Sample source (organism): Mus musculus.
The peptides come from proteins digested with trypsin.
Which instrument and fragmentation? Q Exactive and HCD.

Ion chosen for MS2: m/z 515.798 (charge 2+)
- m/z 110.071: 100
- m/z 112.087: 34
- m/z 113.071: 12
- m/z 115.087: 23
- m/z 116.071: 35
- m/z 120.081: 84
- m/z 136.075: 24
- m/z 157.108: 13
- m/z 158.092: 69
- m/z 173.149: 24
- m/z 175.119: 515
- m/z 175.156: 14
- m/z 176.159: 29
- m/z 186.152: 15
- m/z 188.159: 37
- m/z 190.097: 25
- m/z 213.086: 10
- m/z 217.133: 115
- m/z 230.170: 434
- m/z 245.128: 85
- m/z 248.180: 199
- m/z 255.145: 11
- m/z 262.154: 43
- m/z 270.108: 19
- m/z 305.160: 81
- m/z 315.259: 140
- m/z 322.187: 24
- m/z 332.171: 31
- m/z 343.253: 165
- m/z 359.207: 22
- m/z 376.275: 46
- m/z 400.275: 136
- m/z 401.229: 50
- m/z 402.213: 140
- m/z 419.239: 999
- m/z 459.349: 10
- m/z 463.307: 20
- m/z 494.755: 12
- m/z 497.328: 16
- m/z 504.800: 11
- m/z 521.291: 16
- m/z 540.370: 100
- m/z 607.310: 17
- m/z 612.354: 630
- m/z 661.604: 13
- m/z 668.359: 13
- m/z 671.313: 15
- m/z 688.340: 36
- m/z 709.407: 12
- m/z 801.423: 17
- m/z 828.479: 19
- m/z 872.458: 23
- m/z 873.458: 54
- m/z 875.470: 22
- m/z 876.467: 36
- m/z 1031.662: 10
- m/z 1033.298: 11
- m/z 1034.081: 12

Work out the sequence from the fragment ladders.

Precursor at m/z 515.798 and 2+, hence neutral mass 1029.581 Da.

y ions read from the C-terminal end; the starting point is water plus a proton (19.018):
y1 175.119: +156.101 = R
y2 322.187: +147.068 = F
y3 419.239: +97.052 = P
y? 688.340: +269.101 = an unassigned stretch
MH+ minus the last y ion: 342.25 = L/I with the terminal +229.16

b series, N-terminal end first, starting from the mass of a proton (1.007):
b1 343.253: +342.246 = L/I with the terminal +229.16
b2 400.275: +57.022 = G
b3 497.328: +97.053 = P
b4 612.354: +115.026 = D
b5 709.407: +97.053 = P
What remains between the final b ion and the whole peptide (MH+, less water)? 303.17 = possibly F + R (order not shown)

Sequence matched: [TMT6plex]-LGPDPFR (theoretical mass 1029.581 Da). Telling L from I takes more than these masses.

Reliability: near certain, 99%
Peak annotations: 175.12 is y1; 322.19 is y2; 419.24 is y3; 688.34 is y6; 343.25 is b1; 400.28 is b2; 497.33 is b3; 612.35 is b4; 709.41 is b5; 157.11 is y1-H2O; 158.09 is y1-NH3; 305.16 is y2-NH3; 401.23 is y3-H2O; 402.21 is y3-NH3; 671.31 is y6-NH3; 315.26 is a1; 213.09 is internal PD; 217.13 is internal PF-CO; 245.13 is internal PF; 270.11 is internal GPD; 112.09 is Imm-R-NH3; 120.08 is Imm-F; 230.17 is intact tag